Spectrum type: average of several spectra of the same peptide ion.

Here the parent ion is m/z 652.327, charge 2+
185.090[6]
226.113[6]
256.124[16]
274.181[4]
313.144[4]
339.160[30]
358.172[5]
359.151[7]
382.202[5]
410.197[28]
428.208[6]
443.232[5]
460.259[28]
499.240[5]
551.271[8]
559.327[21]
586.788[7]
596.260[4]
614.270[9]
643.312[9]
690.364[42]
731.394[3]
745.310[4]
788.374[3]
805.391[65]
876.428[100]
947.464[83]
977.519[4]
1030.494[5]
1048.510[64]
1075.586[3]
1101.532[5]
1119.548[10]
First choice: (ac)-AAATAADMVWVR
Est. probability: 99%
Could also be: none
Calculated monoisotopic mass: 1302.6391 Da
Share of listed intensity explained: 95%
Bond coverage: 9 of 11
Order not shown by the fragments: A1-A2, V11-R12
Peak assignments:
b2: 185.090
b3: 256.124
y2: 274.181
b4-H2O: 339.160
int TAAD: 359.151
b5-H2O: 410.197
b5: 428.208
y3-NH3: 443.232
y3: 460.259
b6: 499.240
y10-H2O(2+): 551.271
y4: 559.327
y11-H2O(2+): 586.788
b7-H2O: 596.260
b7: 614.270
p-H2O(2+): 643.312
y5: 690.364
b8: 745.310
y6: 805.391
y7: 876.428
y8: 947.464
y9-H2O: 1030.494
y9: 1048.510
y10-H2O: 1101.532
y10: 1119.548

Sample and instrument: Sample source (organism): Zea mays. Precursor fragmentation: CID.